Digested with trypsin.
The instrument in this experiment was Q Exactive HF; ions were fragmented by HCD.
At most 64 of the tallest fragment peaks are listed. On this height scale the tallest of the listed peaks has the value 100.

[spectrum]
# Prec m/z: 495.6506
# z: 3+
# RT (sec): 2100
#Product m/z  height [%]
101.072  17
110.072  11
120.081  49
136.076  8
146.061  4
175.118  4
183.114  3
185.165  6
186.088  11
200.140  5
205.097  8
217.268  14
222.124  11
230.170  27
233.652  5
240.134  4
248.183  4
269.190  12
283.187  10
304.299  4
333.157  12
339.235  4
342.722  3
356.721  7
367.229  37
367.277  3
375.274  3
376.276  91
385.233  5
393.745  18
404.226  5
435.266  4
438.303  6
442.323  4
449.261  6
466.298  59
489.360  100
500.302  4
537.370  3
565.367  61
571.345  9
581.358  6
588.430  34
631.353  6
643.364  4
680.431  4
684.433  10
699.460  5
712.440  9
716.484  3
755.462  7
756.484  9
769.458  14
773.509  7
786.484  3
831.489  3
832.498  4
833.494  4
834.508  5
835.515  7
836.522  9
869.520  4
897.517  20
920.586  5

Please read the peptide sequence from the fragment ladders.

From precursor m/z 495.6506 and charge 3+, the neutral mass comes to 1483.930 Da.

For the y series, read from the C-terminus and start from water plus a proton (19.018):
y1 376.276: +357.258 = K(+229.16)
y2 489.360: +113.084 = L/I
y3 588.430: +99.070 = V
y4 716.484: +128.054 = Q
y5 773.509: +57.025 = G
y6 920.586: +147.077 = F
Mass difference, last y ion to MH+: 564.35 = an unassigned stretch

b ladder, read from the N-terminal end, beginning with a proton (1.007):
b1 367.229: +366.222 = H with the terminal +229.16
b2 466.298: +99.069 = V
b3 565.367: +99.069 = V
b4 712.440: +147.073 = F
b5 769.458: +57.018 = G
b6 897.517: +128.059 = Q
Remainder from the last b ion to MH+ minus water: 569.41 = an unassigned stretch

The peptide comes out as [+229.1629]-HVVFGQVIK[+229.1629], calculated mass 1483.928 Da. The steps do not tell L from I, so the letters chosen there are not shown by the ladders.

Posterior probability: 0.99
Peaks accounted for: 376.276 [y1]; 489.360 [y2]; 588.430 [y3]; 716.484 [y4]; 773.509 [y5]; 920.586 [y6]; 367.229 [b1]; 466.298 [b2]; 233.652 [b2²⁺]; 565.367 [b3]; 283.187 [b3²⁺]; 712.440 [b4]; 356.721 [b4²⁺]; 769.458 [b5]; 385.233 [b5²⁺]; 897.517 [b6]; 449.261 [b6²⁺]; 699.460 [y4-NH3]; 756.484 [y5-NH3]; 339.235 [a1]; 438.303 [a2]; 537.370 [a3]; 869.520 [a6]; 186.088 [int. GQ]; 205.097 [int. FG]; 333.157 [int. FGQ]; 101.072 [imm. Q]; 110.072 [imm. H]; 120.081 [imm. F]; 230.170 [tag ion]